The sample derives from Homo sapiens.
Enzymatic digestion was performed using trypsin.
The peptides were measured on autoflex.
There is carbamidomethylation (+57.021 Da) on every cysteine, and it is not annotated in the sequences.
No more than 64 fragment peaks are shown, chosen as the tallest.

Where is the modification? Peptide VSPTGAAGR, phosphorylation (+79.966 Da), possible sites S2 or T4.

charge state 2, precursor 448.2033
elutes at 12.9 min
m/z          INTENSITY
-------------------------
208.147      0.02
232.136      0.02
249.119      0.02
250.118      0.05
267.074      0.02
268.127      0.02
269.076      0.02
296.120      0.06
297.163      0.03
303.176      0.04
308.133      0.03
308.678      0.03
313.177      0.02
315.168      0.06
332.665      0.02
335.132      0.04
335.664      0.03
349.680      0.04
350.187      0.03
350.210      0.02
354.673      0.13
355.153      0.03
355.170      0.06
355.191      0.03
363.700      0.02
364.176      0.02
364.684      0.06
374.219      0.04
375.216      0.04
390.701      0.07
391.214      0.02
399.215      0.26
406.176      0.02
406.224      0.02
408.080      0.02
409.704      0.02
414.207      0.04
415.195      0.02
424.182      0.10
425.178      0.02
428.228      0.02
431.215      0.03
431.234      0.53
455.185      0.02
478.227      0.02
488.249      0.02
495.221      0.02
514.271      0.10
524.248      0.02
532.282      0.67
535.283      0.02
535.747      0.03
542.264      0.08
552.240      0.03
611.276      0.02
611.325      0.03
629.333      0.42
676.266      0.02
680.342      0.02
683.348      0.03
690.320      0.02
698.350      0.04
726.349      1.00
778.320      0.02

Ion evidence (y7++ at 315.168, y6+ at 532.282 and y7+ at 629.333) fits S2, not T4. It sits on S2: VS(+79.97)PTGAAGR.

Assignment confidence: 0.99
Annotated peaks: y6+ 532.282, y5+ 431.234, y7+ 629.333, precursor-H3PO4++ 399.215, y6-H2O+ 514.271, y7++ 315.168, y8-H3PO4+ 698.350, y3+ 303.176, y8-H3PO4++ 349.680, y5-NH3+ 414.207, y7-H2O+ 611.325, b2+ 267.074, y8-H2O+ 778.320